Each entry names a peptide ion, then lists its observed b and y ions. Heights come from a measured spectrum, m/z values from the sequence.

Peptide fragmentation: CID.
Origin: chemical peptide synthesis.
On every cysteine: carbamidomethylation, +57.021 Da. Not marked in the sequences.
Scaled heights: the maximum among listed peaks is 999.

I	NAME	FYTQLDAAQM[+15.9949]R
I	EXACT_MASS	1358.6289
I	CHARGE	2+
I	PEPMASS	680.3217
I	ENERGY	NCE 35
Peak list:
1. 1212.568  8 y10
2. 1185.525  85 b10
3. 1049.504  421 y9
4. 1038.489  116 b9
5. 948.457  226 y8
6. 910.430  250 b8
7. 839.393  175 b7
8. 820.398  603 y7
9. 768.356  210 b6
10. 707.314  999 y6
11. 653.329  401 b5
12. 606.788  69 y10(2+)
13. 592.287  392 y5
14. 540.245  109 b4
15. 525.256  606 y9(2+)
16. 521.250  414 y4
17. 474.732  14 y8(2+)
18. 450.213  403 y3
19. 412.187  112 b3
20. 410.703  3 y7(2+)
21. 354.161  5 y6(2+)
22. 322.154  98 y2
23. 311.139  175 b2

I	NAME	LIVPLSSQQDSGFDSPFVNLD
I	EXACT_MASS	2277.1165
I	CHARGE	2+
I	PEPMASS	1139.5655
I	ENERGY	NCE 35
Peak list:
1. 1952.887  399 y18
2. 1917.959  921 b18
3. 1818.891  237 b17
4. 1742.750  376 y16
5. 1671.822  11 b16
6. 1655.718  103 y15
7. 1574.770  999 b15
8. 1568.686  47 y14
9. 1487.738  637 b14
10. 1440.628  126 y13
11. 1372.711  485 b13
12. 1312.569  215 y12
13. 1225.642  203 b12
14. 1197.542  168 y11
15. 1168.621  458 b11
16. 1110.510  416 y10
17. 1081.589  263 b10
18. 1053.489  181 y9
19. 966.562  354 b9
20. 906.420  295 y8
21. 838.503  123 b8
22. 791.393  411 y7
23. 710.445  35 b7
24. 704.361  638 y6
25. 623.413  54 b6
26. 607.309  8 y5
27. 536.381  97 b5
28. 460.240  57 y4
29. 423.297  17 b4
30. 361.172  123 y3
31. 326.244  20 b3

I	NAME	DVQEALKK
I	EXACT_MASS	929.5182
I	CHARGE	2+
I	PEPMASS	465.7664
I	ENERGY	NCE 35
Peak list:
1. 784.420  12 b7
2. 716.430  999 y6
3. 656.325  214 b6
4. 588.372  582 y5
5. 543.241  184 b5
6. 472.204  36 b4
7. 459.329  271 y4
8. 408.253  833 y7(2+)
9. 392.714  5 b7(2+)
10. 388.292  86 y3
11. 358.719  268 y6(2+)
12. 343.161  104 b3
13. 275.208  109 y2
14. 230.168  10 y4(2+)
15. 215.103  284 b2
16. 147.113  108 y1

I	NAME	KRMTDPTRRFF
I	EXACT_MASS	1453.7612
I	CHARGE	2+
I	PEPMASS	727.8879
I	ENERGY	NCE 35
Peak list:
1. 1326.674  29 y10
2. 1289.690  2 b10
3. 1170.572  35 y9
4. 1142.621  14 b9
5. 1039.532  17 y8
6. 986.520  40 b8
7. 938.484  35 y7
8. 830.419  40 b7
9. 823.457  756 y6
10. 663.840  84 y10(2+)
11. 645.348  571 b10(2+)
12. 632.318  999 b5
13. 625.357  44 y4
14. 571.814  62 b9(2+)
15. 520.270  8 y8(2+)
16. 517.292  26 b4
17. 469.256  98 y3
18. 416.244  18 b3
19. 412.232  6 y6(2+)
20. 365.189  3 b6(2+)
21. 363.706  7 y5(2+)
22. 285.203  30 b2

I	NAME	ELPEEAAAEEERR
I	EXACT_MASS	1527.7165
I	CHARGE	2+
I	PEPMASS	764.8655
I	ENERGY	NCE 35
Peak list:
1. 1354.612  100 b12
2. 1286.597  41 y11
3. 1198.511  66 b11
4. 1189.544  14 y10
5. 1069.468  56 b10
6. 1060.502  32 y9
7. 940.426  47 b9
8. 931.459  79 y8
9. 860.422  48 y7
10. 811.383  60 b8
11. 789.385  25 y6
12. 740.346  36 b7
13. 718.348  48 y5
14. 700.344  999 y12(2+)
15. 677.810  35 b12(2+)
16. 669.309  37 b6
17. 643.802  744 y11(2+)
18. 598.272  58 b5
19. 595.276  23 y10(2+)
20. 589.305  147 y4
21. 530.755  259 y9(2+)
22. 469.229  33 b4
23. 466.233  290 y8(2+)
24. 460.263  142 y3
25. 395.196  22 y6(2+)
26. 340.187  4 b3
27. 331.220  233 y2

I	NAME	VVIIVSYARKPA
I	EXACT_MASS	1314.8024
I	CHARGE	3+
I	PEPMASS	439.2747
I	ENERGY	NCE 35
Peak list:
1. 1001.614  1 b9
2. 891.505  1 y8
3. 792.436  1 y7
4. 774.476  1 b7
5. 705.404  2 y6
6. 613.885  2 b11(2+)
7. 608.874  27 y11(2+)
8. 565.358  1 b10(2+)
9. 559.340  999 y10(2+)
10. 542.341  1 y5
11. 524.381  2 b5
12. 502.798  118 y9(2+)
13. 501.311  1 b9(2+)
14. 471.304  1 y4
15. 446.256  16 y8(2+)
16. 425.312  7 b4
17. 396.722  9 y7(2+)
18. 353.206  4 y6(2+)
19. 315.203  1 y3
20. 312.228  14 b3
21. 271.674  1 y5(2+)
22. 236.156  1 y4(2+)
23. 199.144  84 b2
24. 187.108  2 y2
25. 158.105  1 y3(2+)

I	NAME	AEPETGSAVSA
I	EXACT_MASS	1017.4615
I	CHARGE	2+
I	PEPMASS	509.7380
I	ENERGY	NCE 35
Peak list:
1. 929.421  82 b10
2. 842.389  580 b9
3. 818.389  173 y9
4. 743.321  152 b8
5. 721.336  14 y8
6. 672.284  574 b7
7. 592.294  396 y7
8. 585.251  189 b6
9. 528.230  435 b5
10. 491.246  999 y6
11. 434.225  232 y5
12. 427.182  324 b4
13. 347.193  303 y4
14. 298.140  37 b3
15. 276.155  73 y3
16. 201.087  178 b2
17. 177.087  327 y2

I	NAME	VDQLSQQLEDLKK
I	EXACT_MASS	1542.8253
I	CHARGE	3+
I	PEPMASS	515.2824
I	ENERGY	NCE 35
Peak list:
1. 1269.632  4 b11
2. 1201.679  2 y10
3. 1156.548  7 b10
4. 1088.595  15 y9
5. 1041.521  3 b9
6. 1001.563  4 y8
7. 912.479  6 b8
8. 873.504  31 y7
9. 799.394  35 b7
10. 745.445  61 y6
11. 699.367  11 b12(2+)
12. 671.336  19 b6
13. 632.361  96 y5
14. 601.343  999 y10(2+)
15. 543.277  19 b5
16. 501.285  103 y8(2+)
17. 456.245  163 b4
18. 437.256  25 y7(2+)
19. 388.292  47 y3
20. 373.226  28 y6(2+)
21. 343.161  264 b3
22. 275.208  11 y2
23. 252.163  6 y4(2+)
24. 215.103  441 b2
25. 194.650  8 y3(2+)
26. 147.113  3 y1

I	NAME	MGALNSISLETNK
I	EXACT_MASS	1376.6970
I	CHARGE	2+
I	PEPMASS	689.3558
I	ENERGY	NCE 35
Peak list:
1. 1246.664  89 y12
2. 1231.599  33 b12
3. 1189.642  54 y11
4. 1118.605  215 y10
5. 1117.556  37 b11
6. 1016.508  119 b10
7. 1005.521  999 y9
8. 891.478  684 y8
9. 887.466  87 b9
10. 804.446  478 y7
11. 774.381  49 b8
12. 691.362  7 y6
13. 623.836  163 y12(2+)
14. 604.330  296 y5
15. 595.325  63 y11(2+)
16. 574.265  71 b6
17. 559.806  52 y10(2+)
18. 503.264  6 y9(2+)
19. 491.246  407 y4
20. 487.233  133 b5
21. 446.243  5 y8(2+)
22. 373.190  94 b4
23. 362.203  270 y3
24. 346.185  22 y6(2+)
25. 261.156  75 y2
26. 260.106  270 b3
27. 189.069  1 b2

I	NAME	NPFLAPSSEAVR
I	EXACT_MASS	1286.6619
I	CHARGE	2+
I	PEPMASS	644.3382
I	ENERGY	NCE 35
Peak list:
1. 1113.557  27 b11
2. 1076.573  61 y10
3. 1014.489  4 b10
4. 943.452  7 b9
5. 929.505  260 y9
6. 816.421  711 y8
7. 814.409  2 b8
8. 745.384  999 y7
9. 727.377  17 b7
10. 648.331  2 y6
11. 640.345  2 b6
12. 587.317  118 y11(2+)
13. 561.299  18 y5
14. 543.293  365 b5
15. 538.790  104 y10(2+)
16. 474.267  17 y4
17. 472.255  250 b4
18. 465.256  3 y9(2+)
19. 408.714  28 y8(2+)
20. 373.196  15 y7(2+)
21. 359.171  165 b3
22. 345.224  11 y3
23. 274.187  5 y2
24. 212.103  21 b2

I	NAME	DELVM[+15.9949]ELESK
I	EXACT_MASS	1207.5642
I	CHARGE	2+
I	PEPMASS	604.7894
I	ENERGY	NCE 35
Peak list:
1. 1062.466  75 b9
2. 975.434  333 b8
3. 964.502  519 y8
4. 851.418  769 y7
5. 846.391  324 b7
6. 752.349  999 y6
7. 733.307  85 b6
8. 604.265  1 b5
9. 547.276  19 y9(2+)
10. 482.755  469 y8(2+)
11. 476.271  116 y4
12. 457.229  371 b4
13. 426.213  18 y7(2+)
14. 376.678  8 y6(2+)
15. 363.187  270 y3
16. 358.161  488 b3
17. 303.161  4 y5(2+)
18. 245.077  405 b2
19. 234.145  198 y2

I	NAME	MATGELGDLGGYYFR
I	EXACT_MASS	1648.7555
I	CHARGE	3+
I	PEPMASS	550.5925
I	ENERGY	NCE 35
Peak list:
1. 1165.519  6 b12
2. 1047.489  1 y9
3. 1002.456  34 b11
4. 990.468  4 y8
5. 945.435  52 b10
6. 888.413  97 b9
7. 875.441  19 y7
8. 775.329  126 b8
9. 762.357  909 y6
10. 759.865  137 y14(2+)
11. 724.346  80 y13(2+)
12. 705.336  571 y5
13. 673.822  26 y12(2+)
14. 660.302  29 b7
15. 648.314  363 y4
16. 645.312  38 y11(2+)
17. 603.281  23 b6
18. 580.790  83 y10(2+)
19. 524.248  380 y9(2+)
20. 495.738  73 y8(2+)
21. 490.197  37 b5
22. 485.251  999 y3
23. 438.224  177 y7(2+)
24. 381.682  617 y6(2+)
25. 361.154  16 b4
26. 353.171  357 y5(2+)
27. 324.661  216 y4(2+)
28. 322.187  241 y2
29. 304.133  34 b3
30. 243.129  52 y3(2+)
31. 203.085  5 b2
32. 175.119  67 y1

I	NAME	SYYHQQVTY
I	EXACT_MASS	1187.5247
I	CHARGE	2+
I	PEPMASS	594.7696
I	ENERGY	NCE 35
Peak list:
1. 1101.500  1 y8
2. 1007.458  447 b8
3. 938.437  78 y7
4. 906.410  999 b7
5. 807.342  177 b6
6. 775.373  22 y6
7. 679.283  35 b5
8. 638.314  15 y5
9. 551.254  33 y8(2+)
10. 551.225  33 b4
11. 510.256  17 y4
12. 504.233  846 b8(2+)
13. 469.722  8 y7(2+)
14. 453.709  70 b7(2+)
15. 414.166  18 b3
16. 404.175  6 b6(2+)
17. 382.197  50 y3
18. 340.145  1 b5(2+)
19. 283.129  565 y2
20. 276.116  1 b4(2+)
21. 251.103  28 b2
22. 182.081  127 y1